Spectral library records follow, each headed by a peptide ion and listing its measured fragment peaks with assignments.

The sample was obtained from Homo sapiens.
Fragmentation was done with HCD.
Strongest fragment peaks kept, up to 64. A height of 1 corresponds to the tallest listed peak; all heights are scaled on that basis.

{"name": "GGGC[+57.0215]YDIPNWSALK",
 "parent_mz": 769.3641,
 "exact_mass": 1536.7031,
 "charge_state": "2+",
 "mz_array": [120.082, 129.103, 130.087, 133.044, 136.077, 147.114, 157.135, 172.073, 175.120, 183.150, 185.130, 189.100, 211.145, 212.104, 215.140, 218.061, 241.095, 242.151, 244.167, 260.198, 275.082, 276.157, 290.116, 296.106, 299.173, 301.189, 304.108, 331.236, 332.104, 352.165, 398.185, 404.157, 415.162, 418.268, 439.132, 467.170, 495.167, 496.152, 501.175, 512.186, 518.191, 530.191, 538.245, 556.254, 592.183, 604.352, 610.194, 641.348, 650.308, 669.338, 678.256, 705.271, 718.396, 723.280, 750.370, 765.391, 765.895, 785.885, 815.446, 928.531, 979.393, 980.409, 1043.557, 1206.617],
 "intensity_array": [0.07, 0.07, 0.05, 0.17, 0.22, 0.11, 0.08, 0.04, 0.04, 0.04, 0.06, 0.21, 0.05, 0.09, 0.03, 0.07, 0.06, 0.05, 0.03, 0.04, 0.04, 0.04, 0.03, 0.03, 0.04, 0.10, 0.08, 0.05, 0.13, 0.05, 0.06, 0.04, 0.04, 0.12, 0.09, 0.05, 0.04, 0.04, 0.04, 0.06, 0.12, 0.04, 0.04, 0.06, 0.05, 0.06, 0.08, 0.03, 0.07, 0.06, 0.03, 0.03, 0.04, 0.08, 0.04, 0.06, 0.06, 0.04, 1.00, 0.15, 0.07, 0.03, 0.18, 0.12],
 "assignment": ["", "y(1)-18", "y(1)-17", "imm. C(cam)", "imm. Y", "y(1)", "int. AL-28", "b(3)", "", "int. IP-28", "int. AL", "", "int. IP", "int. PN", "", "int. GC[+57.0215]", "", "", "", "y(2)", "int. GGC[+57.0215]", "", "", "", "", "", "a(4)", "y(3)", "b(4)", "", "int. PNW", "", "", "y(4)", "int. C[+57.0215]YD", "a(5)", "b(5)", "int. GC[+57.0215]YD", "", "", "", "", "", "int. PNWSA", "b(6)-18", "y(5)", "b(6)", "", "", "int. PNWSAL", "", "b(7)-18", "y(6)", "b(7)", "", "", "", "", "y(7)", "y(8)", "", "", "y(9)", "y(10)"]}
Confidence in the match: 0.99

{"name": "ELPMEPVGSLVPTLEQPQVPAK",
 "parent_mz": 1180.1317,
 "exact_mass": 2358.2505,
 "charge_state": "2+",
 "mz_array": [129.102, 130.086, 142.707, 147.113, 153.102, 169.133, 181.097, 187.104, 201.105, 203.568, 226.118, 229.101, 229.120, 243.135, 254.149, 297.192, 315.203, 322.176, 323.171, 325.187, 330.147, 341.182, 346.132, 358.143, 390.246, 405.383, 426.268, 436.257, 444.814, 448.141, 454.267, 455.196, 471.230, 487.188, 525.345, 544.182, 553.337, 554.263, 565.287, 582.257, 600.270, 639.382, 664.380, 693.955, 750.415, 767.446, 793.390, 794.405, 811.397, 880.501, 893.473, 896.486, 910.467, 962.560, 1053.530, 1059.077, 1152.600, 1190.666, 1207.667, 1306.744, 1419.812, 1464.572, 1563.878, 1759.988],
 "intensity_array": [0.01, 0.02, 0.01, 0.03, 0.04, 0.03, 0.02, 0.02, 0.10, 0.02, 0.03, 0.16, 0.02, 0.04, 0.04, 0.03, 0.38, 0.04, 0.04, 0.03, 0.04, 0.03, 0.02, 0.60, 0.03, 0.02, 0.03, 0.05, 0.02, 0.03, 0.05, 0.03, 0.02, 0.04, 0.04, 0.02, 0.20, 0.09, 0.03, 0.03, 0.10, 0.29, 0.03, 0.03, 0.04, 0.03, 0.03, 0.03, 0.04, 0.09, 0.14, 0.04, 0.13, 0.04, 0.04, 0.10, 0.04, 0.05, 1.00, 0.23, 0.04, 0.03, 0.10, 0.24],
 "assignment": ["y(1)-18", "y(1)-17", "", "y(1)", "", "", "", "", "int. PM-28", "", "int. QP", "int. PM", "", "b(2)", "int. PVG", "y(3)-18", "y(3)", "b(3)-18", "", "int. PQV", "", "int. PVGS", "", "int. PME", "", "", "", "", "", "", "int. PVGSL", "int. PMEP", "b(4)", "", "", "", "int. PVGSLV", "int. PMEPV", "", "b(5)-18", "b(5)", "y(6)", "", "", "y(7)-17", "y(7)", "", "", "", "y(17)^2+", "", "y(8)", "", "", "b(10)", "y(20)^2+", "b(11)", "", "y(11)", "y(12)", "y(13)", "", "y(15)", "y(17)"]}
Confidence in the match: 0.99

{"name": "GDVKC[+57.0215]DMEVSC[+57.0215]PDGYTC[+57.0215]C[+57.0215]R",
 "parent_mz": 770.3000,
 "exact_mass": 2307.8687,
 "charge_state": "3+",
 "mz_array": [101.071, 102.055, 105.066, 110.072, 116.071, 116.601, 126.055, 127.086, 129.102, 133.043, 136.076, 139.050, 142.122, 168.065, 173.092, 175.119, 183.113, 185.091, 187.108, 204.086, 213.087, 248.069, 270.109, 278.115, 279.085, 318.123, 335.150, 344.159, 358.149, 359.663, 386.689, 393.693, 401.672, 415.668, 442.202, 451.207, 456.778, 465.203, 483.293, 487.194, 495.181, 508.730, 514.699, 559.209, 587.206, 596.227, 701.292, 759.289, 816.313, 929.403, 931.344, 932.324, 962.375, 998.413, 1011.353, 1028.392, 1030.376, 1197.239, 1275.445],
 "intensity_array": [0.06, 0.06, 0.20, 0.07, 0.06, 0.05, 0.06, 0.04, 0.51, 0.33, 0.18, 0.05, 0.05, 0.06, 0.18, 0.28, 0.05, 0.05, 0.56, 0.06, 0.10, 0.06, 0.06, 0.05, 0.05, 0.07, 0.06, 0.07, 0.05, 0.18, 0.04, 0.26, 0.21, 0.05, 0.09, 0.68, 0.06, 0.07, 0.05, 0.08, 0.20, 0.06, 0.17, 0.08, 0.06, 0.31, 0.19, 0.08, 1.00, 0.05, 0.37, 0.10, 0.05, 0.08, 0.06, 0.89, 0.06, 0.06, 0.20],
 "assignment": ["", "imm. E", "", "", "", "", "", "", "", "imm. C(cam)", "imm. Y", "", "", "", "", "y(1)", "", "int. PD-28", "int. VS", "", "int. PD", "int. SC[+57.0215]", "int. PDG", "", "", "y(2)-17", "y(2)", "", "", "", "", "", "", "", "", "", "", "", "", "", "y(3)", "", "y(8)^2+", "", "", "y(4)", "", "y(5)", "y(6)", "", "y(7)", "", "", "", "", "y(8)", "", "", "y(10)"]}
Confidence in the match: 0.99

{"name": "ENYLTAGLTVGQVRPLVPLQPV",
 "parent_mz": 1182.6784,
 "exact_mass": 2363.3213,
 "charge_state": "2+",
 "mz_array": [101.072, 118.087, 136.076, 173.130, 183.150, 197.129, 201.126, 209.094, 211.145, 215.140, 226.083, 242.152, 244.095, 278.115, 311.210, 321.194, 325.188, 339.205, 343.199, 361.153, 389.146, 407.158, 438.275, 474.239, 475.228, 536.313, 553.338, 585.265, 586.265, 603.278, 629.291, 648.408, 652.414, 656.304, 657.299, 674.315, 692.321, 749.348, 797.471, 827.396, 844.438, 862.553, 887.482, 904.604, 912.492, 942.484, 946.495, 1018.646, 1088.648, 1117.704, 1118.725, 1184.676, 1302.791, 1401.854, 1402.838, 1502.907, 1503.851, 1649.907, 1673.006, 1675.001, 1784.996, 1811.990, 2267.889, 2381.717],
 "intensity_array": [0.09, 0.11, 0.18, 0.04, 0.16, 0.04, 0.03, 0.04, 0.27, 0.74, 0.04, 0.04, 0.20, 0.04, 0.04, 0.04, 0.25, 1.00, 0.10, 0.06, 0.19, 0.24, 0.04, 0.04, 0.04, 0.04, 0.49, 0.05, 0.06, 0.13, 0.04, 0.04, 0.03, 0.05, 0.04, 0.09, 0.03, 0.04, 0.18, 0.04, 0.04, 0.04, 0.05, 0.04, 0.04, 0.04, 0.05, 0.20, 0.05, 0.12, 0.10, 0.22, 0.34, 0.12, 0.12, 0.19, 0.12, 0.04, 0.04, 0.04, 0.04, 0.14, 0.04, 0.03],
 "assignment": ["imm. Q", "y(1)", "imm. Y", "int. TV-28", "int. PL-28", "y(2)-18", "int. TV", "", "int. PL", "y(2)", "b(2)-18", "int. LQ", "b(2)", "int. NY", "", "", "y(3)-18", "int. PLQ", "y(3)", "", "b(3)-18", "b(3)", "y(4)-18", "", "", "y(5)-17", "y(5)", "", "", "b(5)-18", "", "int. PLVPLQ", "y(6)", "", "", "b(6)-18", "b(6)", "b(7)", "", "", "", "y(8)", "", "", "", "", "", "y(9)", "", "y(10)", "", "", "y(12)", "y(13)", "", "y(14)", "", "", "y(16)", "", "", "b(17)", "", ""]}
Confidence in the match: 0.99

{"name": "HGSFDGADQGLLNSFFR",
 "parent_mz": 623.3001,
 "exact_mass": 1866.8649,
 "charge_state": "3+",
 "mz_array": [110.072, 120.081, 129.103, 133.061, 143.119, 158.093, 175.120, 195.088, 199.181, 226.083, 228.135, 239.096, 244.094, 282.122, 284.011, 295.105, 305.162, 313.639, 322.190, 336.641, 394.156, 404.181, 449.180, 452.232, 458.186, 469.256, 486.696, 526.210, 532.291, 544.216, 556.292, 558.307, 583.230, 601.240, 644.281, 652.322, 653.305, 654.263, 670.334, 672.271, 705.374, 716.424, 766.396, 769.293, 773.452, 783.419, 784.901, 787.307, 841.450, 844.491, 896.506, 915.367, 936.516, 953.523, 954.365, 955.367, 972.385, 1057.468, 1064.556, 1067.452, 1068.445, 1082.579, 1085.461, 1517.071],
 "intensity_array": [0.09, 0.13, 0.03, 0.07, 0.04, 0.02, 0.17, 0.07, 0.03, 0.04, 0.03, 0.04, 0.21, 0.03, 0.03, 0.03, 0.03, 0.02, 0.10, 0.07, 0.04, 0.04, 0.02, 0.03, 0.07, 0.13, 0.39, 0.03, 0.07, 0.16, 0.32, 0.03, 0.06, 0.30, 0.03, 0.04, 0.13, 0.13, 0.95, 0.35, 0.04, 0.03, 0.16, 0.04, 0.13, 1.00, 0.10, 0.28, 0.03, 0.08, 0.16, 0.10, 0.07, 0.48, 0.08, 0.10, 0.61, 0.07, 0.03, 0.04, 0.04, 0.07, 0.19, 0.03],
 "assignment": ["imm. H", "imm. F", "", "", "", "y(1)-17", "y(1)", "b(2)", "", "", "int. LN", "", "int. DQ", "b(3)", "", "", "y(2)-17", "", "y(2)", "b(7)^2+", "b(8)^2+", "", "b(9)-18^2+", "y(3)-17", "b(9)^2+", "y(3)", "b(10)^2+", "b(5)-18", "y(9)-18^2+", "b(5)", "y(4)", "", "b(6)-18", "b(6)", "a(7)", "y(5)-18", "y(5)-17", "b(7)-18", "y(5)", "b(7)", "", "", "y(6)-17", "b(8)-18", "", "y(6)", "", "b(8)", "", "", "y(7)", "b(9)", "", "y(8)", "b(10)-18", "b(10)-17", "b(10)", "a(11)", "y(9)-17", "b(11)-18", "b(11)-17", "", "b(11)", ""]}
Confidence in the match: 0.99